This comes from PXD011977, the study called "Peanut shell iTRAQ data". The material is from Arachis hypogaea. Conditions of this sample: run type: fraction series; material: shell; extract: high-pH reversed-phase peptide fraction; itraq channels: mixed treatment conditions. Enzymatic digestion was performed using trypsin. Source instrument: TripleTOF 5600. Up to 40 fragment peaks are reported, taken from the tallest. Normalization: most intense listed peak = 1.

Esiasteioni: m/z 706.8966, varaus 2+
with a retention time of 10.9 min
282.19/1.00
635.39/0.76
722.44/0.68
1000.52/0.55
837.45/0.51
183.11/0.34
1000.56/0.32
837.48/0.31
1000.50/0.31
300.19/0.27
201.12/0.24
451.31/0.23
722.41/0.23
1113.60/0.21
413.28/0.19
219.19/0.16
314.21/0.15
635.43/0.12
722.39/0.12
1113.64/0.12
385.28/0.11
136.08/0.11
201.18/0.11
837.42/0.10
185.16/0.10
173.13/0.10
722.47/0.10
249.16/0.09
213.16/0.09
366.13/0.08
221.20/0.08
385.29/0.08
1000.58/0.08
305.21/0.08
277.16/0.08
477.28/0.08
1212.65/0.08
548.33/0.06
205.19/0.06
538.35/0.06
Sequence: VTVIYDSPSK(itraq8)
Chance of being right: 99%
Mods: an iTRAQ 8-plex tag on K10
Molecular formula: C57[13C]7H105N14[15N]O20
Calculated mass: 1411.7866 Da
Precursor error: -5.6 ppm
Residues whose order the peaks leave open: V1-T2
Fragment annotation: b(3)-H2O 282.19, y(3) 635.39, y(4) 722.44, y(6) 1000.52, y(5) 837.45, b(2)-H2O 183.11, b(3) 300.19, b(2) 201.12, y(1) 451.31, y(7) 1113.60, b(4) 413.28, a(4) 385.28, Imm-Y 136.08, a(2) 173.13, y(2) 538.35